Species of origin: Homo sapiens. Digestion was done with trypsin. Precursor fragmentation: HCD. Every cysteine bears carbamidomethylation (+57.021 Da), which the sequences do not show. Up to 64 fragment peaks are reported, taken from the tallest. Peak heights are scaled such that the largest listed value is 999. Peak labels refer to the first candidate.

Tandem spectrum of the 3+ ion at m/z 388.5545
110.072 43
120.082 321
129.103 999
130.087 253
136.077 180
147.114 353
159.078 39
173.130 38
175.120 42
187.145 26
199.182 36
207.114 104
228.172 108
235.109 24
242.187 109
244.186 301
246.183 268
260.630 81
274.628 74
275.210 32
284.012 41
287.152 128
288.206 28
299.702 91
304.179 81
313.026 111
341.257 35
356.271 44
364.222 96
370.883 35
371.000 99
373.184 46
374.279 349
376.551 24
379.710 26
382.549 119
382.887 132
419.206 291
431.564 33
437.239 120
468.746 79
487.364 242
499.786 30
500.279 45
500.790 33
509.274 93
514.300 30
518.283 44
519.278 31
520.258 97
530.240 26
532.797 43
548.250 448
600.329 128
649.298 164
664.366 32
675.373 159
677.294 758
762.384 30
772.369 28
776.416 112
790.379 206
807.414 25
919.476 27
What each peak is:
129.10	y1-H2O
677.29	b5
548.25	b4
147.11	y1
374.28	y3
120.08	Imm-F
244.19	y4^2
419.21	b3
246.18	y2
130.09	y1-NH3
487.36	y4
790.38	b6
649.30	a5
382.89	precursor-H2O^3 13C
287.15	b2-NH3
382.55	precursor-H2O^3
242.19	internal LK
228.17	y2-H2O
520.26	a4
364.22	y6-H2O^2
509.27	b8^2
299.70	y5-H2O^2
304.18	b2
274.63	b4^2
500.28	y8-NH3^2
356.27	y3-H2O
341.26	internal LKV
499.79	y8-H2O^2
762.38	a6
772.37	b6-H2O
530.24	b4-H2O
Leading candidate: FRDEELKVK
Est. probability: 0.99
Calculated monoisotopic mass: 1162.6346 Da
Bonds covered: 7 of 8
From protein: Protocadherin gamma-A5 (PCDHGA5, Q9Y5G8)
Residues: 133-141
Species: Homo sapiens
Order taken from the database: F1-R2